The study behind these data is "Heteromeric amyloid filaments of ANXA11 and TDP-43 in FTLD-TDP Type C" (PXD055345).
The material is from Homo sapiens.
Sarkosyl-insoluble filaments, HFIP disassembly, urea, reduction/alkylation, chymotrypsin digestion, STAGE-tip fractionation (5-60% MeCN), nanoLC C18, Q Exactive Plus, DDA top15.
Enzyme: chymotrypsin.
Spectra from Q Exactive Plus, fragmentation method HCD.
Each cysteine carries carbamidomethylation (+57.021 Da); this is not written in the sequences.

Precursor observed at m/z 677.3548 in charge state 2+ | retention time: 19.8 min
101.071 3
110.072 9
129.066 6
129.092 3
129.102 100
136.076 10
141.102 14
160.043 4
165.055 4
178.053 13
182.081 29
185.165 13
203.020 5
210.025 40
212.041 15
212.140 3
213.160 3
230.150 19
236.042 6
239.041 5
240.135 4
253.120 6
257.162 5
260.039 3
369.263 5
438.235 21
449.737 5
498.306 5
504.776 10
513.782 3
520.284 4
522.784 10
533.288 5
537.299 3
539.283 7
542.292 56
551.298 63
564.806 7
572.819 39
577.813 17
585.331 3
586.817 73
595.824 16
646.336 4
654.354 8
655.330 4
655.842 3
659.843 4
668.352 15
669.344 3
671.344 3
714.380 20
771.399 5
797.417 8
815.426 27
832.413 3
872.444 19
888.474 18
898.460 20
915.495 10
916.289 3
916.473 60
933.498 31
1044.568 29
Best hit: LVRESETTKGAY
Assignment confidence: firm
Molecular formula: C58H96N16O21
Monoisotopic mass: 1352.6936 Da
Precursor error: +1.1 ppm
Bond coverage: 10 of 11
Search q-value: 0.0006
Observed mass: 1352.695 Da
Order not shown by the fragments: L1-V2
Explained peaks: 586.817 b11 2+ | 551.298 b10 2+ | 916.473 b8 | 542.292 b10-H2O 2+ | 182.081 y1 | 1044.568 b9 | 815.426 b7 | 438.235 y4 | 714.380 b6 | 898.460 b8-H2O | 230.150 TK internal | 888.474 a8 | 577.813 b11-H2O 2+ | 668.352 prec-H2O 2+ | 185.165 a2 | 522.784 b9 2+ | 136.076 imm. Y | 797.417 b7-H2O | 539.283 y5 | 129.066 GA internal | 253.120 y2 | 369.263 b3 | 449.737 b8-H2O 2+ | 257.162 KGA internal | 498.306 b4 | 585.331 b5 | 513.782 b9-H2O 2+ | 212.140 TK-H2O internal | 101.071 GA-CO internal | 213.160 b2